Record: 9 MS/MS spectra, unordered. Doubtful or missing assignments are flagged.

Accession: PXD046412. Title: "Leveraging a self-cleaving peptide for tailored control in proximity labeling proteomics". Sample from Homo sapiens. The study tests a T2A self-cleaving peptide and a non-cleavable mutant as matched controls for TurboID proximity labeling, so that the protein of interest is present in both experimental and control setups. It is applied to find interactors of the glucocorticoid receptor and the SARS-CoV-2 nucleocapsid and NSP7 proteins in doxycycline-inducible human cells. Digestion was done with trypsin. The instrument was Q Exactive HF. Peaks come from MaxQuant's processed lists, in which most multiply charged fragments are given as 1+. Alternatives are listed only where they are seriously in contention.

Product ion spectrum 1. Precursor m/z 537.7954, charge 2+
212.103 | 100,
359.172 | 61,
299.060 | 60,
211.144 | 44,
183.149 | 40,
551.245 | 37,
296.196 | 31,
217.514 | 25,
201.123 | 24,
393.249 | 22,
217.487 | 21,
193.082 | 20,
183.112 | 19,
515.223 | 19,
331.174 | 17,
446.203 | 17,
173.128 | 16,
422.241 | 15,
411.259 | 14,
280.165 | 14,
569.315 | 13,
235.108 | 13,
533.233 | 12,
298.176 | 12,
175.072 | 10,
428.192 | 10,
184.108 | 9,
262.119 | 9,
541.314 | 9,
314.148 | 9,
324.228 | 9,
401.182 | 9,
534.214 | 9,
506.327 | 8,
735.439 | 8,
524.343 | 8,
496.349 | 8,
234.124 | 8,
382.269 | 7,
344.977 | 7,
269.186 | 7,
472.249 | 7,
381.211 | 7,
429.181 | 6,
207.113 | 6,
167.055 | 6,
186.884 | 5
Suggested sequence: no confident match

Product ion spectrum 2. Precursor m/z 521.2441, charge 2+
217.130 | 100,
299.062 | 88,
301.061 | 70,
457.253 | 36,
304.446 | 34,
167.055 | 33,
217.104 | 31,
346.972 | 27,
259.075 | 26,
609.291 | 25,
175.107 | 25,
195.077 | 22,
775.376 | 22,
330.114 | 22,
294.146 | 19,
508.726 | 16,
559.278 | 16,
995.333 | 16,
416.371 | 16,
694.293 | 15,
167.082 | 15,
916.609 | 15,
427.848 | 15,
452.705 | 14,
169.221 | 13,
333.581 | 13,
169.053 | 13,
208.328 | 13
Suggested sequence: unassigned

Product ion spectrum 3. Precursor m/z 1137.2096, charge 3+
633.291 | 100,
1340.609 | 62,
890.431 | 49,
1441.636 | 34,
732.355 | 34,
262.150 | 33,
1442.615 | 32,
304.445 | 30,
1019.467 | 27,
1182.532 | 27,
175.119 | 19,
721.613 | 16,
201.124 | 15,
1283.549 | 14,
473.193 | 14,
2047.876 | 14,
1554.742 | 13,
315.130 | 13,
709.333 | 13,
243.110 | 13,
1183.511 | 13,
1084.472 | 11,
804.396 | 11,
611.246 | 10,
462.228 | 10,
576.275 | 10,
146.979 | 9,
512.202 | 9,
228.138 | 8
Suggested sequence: no reliable match

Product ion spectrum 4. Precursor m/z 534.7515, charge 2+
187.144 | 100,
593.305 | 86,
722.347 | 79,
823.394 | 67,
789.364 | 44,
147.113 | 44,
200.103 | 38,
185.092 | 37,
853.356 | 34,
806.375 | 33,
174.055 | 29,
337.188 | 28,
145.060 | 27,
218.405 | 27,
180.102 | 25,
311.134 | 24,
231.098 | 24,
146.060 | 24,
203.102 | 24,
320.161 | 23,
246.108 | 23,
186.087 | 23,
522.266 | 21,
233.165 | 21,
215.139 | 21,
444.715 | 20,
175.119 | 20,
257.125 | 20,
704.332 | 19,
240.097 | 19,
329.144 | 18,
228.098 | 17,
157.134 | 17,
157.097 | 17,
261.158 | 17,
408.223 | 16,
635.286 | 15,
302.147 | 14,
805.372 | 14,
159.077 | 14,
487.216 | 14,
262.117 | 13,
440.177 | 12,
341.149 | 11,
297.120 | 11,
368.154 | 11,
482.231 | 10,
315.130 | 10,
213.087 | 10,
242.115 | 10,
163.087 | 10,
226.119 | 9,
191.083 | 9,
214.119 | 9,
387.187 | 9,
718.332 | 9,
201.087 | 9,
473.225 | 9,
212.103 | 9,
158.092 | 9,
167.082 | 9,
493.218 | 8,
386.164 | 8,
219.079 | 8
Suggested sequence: no reliable match

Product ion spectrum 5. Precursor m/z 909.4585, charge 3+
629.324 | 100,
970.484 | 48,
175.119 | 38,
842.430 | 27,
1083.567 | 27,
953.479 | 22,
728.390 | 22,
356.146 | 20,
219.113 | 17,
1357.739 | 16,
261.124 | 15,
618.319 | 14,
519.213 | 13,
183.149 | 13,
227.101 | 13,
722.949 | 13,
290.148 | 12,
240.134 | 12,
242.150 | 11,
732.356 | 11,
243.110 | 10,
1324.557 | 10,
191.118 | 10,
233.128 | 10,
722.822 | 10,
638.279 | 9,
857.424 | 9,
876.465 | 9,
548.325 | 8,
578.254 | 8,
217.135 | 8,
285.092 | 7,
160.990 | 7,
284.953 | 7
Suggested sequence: no reliable match

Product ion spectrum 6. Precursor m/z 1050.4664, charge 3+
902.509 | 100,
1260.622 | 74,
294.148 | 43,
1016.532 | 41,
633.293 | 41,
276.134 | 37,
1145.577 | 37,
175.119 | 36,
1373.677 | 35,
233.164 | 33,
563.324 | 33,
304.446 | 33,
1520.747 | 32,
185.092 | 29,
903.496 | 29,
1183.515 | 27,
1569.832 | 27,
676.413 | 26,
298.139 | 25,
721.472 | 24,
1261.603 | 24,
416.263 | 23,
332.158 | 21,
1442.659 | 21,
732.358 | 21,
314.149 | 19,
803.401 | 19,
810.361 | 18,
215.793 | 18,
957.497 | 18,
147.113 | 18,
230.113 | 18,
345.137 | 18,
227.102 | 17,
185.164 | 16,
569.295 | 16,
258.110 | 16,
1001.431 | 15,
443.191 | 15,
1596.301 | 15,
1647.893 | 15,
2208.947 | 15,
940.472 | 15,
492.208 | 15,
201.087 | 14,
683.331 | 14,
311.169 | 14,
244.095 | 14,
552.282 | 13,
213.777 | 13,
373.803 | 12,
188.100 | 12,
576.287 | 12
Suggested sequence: no peptide assigned

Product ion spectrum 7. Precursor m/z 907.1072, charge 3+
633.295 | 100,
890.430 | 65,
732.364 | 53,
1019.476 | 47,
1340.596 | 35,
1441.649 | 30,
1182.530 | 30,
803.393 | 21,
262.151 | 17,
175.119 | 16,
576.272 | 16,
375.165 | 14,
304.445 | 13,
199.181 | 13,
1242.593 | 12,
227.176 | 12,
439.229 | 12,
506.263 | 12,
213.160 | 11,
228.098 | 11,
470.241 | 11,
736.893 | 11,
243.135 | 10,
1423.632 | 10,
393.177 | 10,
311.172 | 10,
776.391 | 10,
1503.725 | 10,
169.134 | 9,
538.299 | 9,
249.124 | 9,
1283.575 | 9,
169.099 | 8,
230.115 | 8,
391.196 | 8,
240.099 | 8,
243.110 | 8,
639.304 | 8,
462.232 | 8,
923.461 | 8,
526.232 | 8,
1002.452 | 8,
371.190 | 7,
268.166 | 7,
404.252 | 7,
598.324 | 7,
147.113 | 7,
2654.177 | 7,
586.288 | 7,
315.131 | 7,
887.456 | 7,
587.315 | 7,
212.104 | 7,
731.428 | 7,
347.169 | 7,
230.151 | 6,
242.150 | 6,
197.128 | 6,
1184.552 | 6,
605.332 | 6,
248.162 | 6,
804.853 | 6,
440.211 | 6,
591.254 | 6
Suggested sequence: unidentified

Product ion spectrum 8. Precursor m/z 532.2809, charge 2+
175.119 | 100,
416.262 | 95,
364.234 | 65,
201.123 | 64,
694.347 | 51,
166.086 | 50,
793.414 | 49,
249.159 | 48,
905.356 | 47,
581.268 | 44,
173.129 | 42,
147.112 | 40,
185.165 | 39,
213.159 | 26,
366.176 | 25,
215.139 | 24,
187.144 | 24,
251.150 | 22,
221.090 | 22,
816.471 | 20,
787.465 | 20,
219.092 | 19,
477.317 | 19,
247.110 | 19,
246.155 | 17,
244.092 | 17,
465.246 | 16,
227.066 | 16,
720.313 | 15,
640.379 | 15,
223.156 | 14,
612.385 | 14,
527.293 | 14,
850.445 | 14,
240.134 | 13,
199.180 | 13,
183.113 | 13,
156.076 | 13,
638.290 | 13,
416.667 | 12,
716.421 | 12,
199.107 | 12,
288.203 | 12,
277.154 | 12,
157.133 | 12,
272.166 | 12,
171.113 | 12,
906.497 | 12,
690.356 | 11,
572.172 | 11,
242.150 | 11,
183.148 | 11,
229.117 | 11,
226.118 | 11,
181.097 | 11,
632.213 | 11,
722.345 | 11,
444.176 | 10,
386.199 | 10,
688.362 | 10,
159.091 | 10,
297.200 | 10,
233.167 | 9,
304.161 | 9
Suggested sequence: not identified

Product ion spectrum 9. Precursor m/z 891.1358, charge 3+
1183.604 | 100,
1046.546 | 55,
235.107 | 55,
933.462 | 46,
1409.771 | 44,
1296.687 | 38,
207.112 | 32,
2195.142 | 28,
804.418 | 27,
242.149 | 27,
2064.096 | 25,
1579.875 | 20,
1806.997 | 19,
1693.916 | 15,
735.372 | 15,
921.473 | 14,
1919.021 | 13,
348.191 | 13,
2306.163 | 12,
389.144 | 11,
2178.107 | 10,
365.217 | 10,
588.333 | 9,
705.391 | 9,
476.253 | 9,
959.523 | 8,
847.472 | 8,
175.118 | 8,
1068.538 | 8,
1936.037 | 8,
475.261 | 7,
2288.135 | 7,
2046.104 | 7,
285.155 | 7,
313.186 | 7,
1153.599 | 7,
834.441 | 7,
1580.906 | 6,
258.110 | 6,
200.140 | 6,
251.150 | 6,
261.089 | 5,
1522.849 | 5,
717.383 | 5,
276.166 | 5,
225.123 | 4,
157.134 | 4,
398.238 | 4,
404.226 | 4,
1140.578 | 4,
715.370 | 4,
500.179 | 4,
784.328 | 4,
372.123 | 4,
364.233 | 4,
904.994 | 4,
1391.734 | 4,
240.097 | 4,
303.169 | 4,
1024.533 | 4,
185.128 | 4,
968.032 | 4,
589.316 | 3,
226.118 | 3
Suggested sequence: no reliable match